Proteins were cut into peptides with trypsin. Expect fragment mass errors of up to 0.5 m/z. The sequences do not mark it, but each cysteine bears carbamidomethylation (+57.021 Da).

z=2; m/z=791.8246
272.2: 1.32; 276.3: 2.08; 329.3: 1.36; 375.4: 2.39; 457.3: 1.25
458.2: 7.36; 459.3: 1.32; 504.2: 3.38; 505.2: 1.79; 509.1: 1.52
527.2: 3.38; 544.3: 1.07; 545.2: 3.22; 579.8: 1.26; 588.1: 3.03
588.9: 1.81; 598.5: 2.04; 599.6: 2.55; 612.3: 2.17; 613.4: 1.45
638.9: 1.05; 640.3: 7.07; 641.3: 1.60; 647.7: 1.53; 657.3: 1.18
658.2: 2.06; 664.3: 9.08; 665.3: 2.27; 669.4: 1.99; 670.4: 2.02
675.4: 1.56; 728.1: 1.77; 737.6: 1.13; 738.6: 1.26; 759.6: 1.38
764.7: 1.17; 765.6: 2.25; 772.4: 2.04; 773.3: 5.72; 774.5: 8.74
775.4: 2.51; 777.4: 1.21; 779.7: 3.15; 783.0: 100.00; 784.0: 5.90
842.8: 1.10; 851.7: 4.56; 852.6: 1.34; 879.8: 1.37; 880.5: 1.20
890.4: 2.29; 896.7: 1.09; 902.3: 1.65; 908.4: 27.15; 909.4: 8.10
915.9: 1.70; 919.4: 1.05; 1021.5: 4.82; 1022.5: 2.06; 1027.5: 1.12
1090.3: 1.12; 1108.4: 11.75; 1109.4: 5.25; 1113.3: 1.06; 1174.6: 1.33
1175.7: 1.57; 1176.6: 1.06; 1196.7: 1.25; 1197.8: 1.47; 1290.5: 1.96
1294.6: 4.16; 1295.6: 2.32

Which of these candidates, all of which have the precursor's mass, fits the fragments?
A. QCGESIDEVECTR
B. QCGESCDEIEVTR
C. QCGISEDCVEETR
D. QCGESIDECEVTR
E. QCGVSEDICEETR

(D)
Number of matched b and y ions: 10 for A, 8 for B, 7 for C, 12 for D and 4 for E.

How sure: 99%
Assignments: y2 (276.3); y3 (375.4); b4-NH3 (458.2); b4-NH3 iso1 (459.3); y4 (504.2); b5-NH3 (545.2); b6-NH3 (658.2); y5 (664.3); y5 iso1 (665.3); b7-H2O (772.4); b7-NH3 (773.3); parent-H2O++ (783.0); y7-H2O (890.4); y7 (908.4); y7 iso1 (909.4); y8 (1021.5); y8 iso1 (1022.5); y9 (1108.4); y9 iso1 (1109.4); y11 (1294.6); y11 iso1 (1295.6)